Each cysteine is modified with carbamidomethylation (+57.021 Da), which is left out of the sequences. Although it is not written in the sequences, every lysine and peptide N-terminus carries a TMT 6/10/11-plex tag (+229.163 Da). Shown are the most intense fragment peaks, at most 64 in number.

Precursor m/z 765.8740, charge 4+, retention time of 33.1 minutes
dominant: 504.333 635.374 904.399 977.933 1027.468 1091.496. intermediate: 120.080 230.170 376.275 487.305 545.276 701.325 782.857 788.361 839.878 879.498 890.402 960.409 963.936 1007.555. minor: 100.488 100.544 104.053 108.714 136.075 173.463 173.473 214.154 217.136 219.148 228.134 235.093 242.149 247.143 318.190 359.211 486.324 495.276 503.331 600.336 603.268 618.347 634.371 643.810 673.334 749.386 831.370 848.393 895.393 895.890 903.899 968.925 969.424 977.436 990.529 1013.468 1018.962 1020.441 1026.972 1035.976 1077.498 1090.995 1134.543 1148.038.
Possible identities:
1. EADQDGDGRIDYNEFVQLMMQK	99%
Mods: only the fixed ones
Chemical formula: C125[13C]8H208N32[15N]2O44S2
Calculated mass: 3059.4734 Da
Precursor error: -2.1 ppm
Share of listed intensity explained: 87%
Backbone bonds with an ion: 17 of 21
Protein match: Calmodulin (CTHT_0067840, G0SGW8)
Species: Chaetomium thermophilum
Precursor neutral mass: 3059.467 Da
Fragment matches: immonium M at 104.053, immonium F at 120.080, immonium Y at 136.075, internal-QL-28 at 214.154, internal-FV-28 at 219.148, internal-VQ at 228.134, intact tag at 230.170, internal-QL at 242.149, internal-FV at 247.143, y3^2 at 318.190, b1 at 359.211, y1 at 376.275, y2-18 at 486.324, y2-17 at 487.305, y2 at 504.333, b3 at 545.276, y3-17 at 618.347, y3 at 635.374, b10^2 at 643.810, b4 at 673.334, b11^2 at 701.325, y4-17 at 749.386, b12^2 at 782.857, b5 at 788.361, b13-17^2 at 831.370, b13^2 at 839.878, y5 at 879.498, b14-18^2 at 895.393, b14-17^2 at 895.890, b14^2 at 904.399, b7 at 960.409, b15-18^2 at 968.925, b15-17^2 at 969.424, b15^2 at 977.933, y6-17 at 990.529, y6 at 1007.555, b16-17^2 at 1018.962, b16^2 at 1027.468, b17^2 at 1091.496, b18^2 at 1148.038

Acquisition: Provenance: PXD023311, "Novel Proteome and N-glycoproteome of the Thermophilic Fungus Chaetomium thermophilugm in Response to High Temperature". The sample was taken from Thermochaetoides thermophila. Experimental condition: strain: CGMCC 3.17990; material: mycelium; medium: CCM medium; time: 3 days growth; temperature: 30, 50 and 55 °C mixed in one TMT set; fraction: 13. The proteins were cleaved with trypsin. Precursors were fragmented using HCD; instrument: Q Exactive Plus.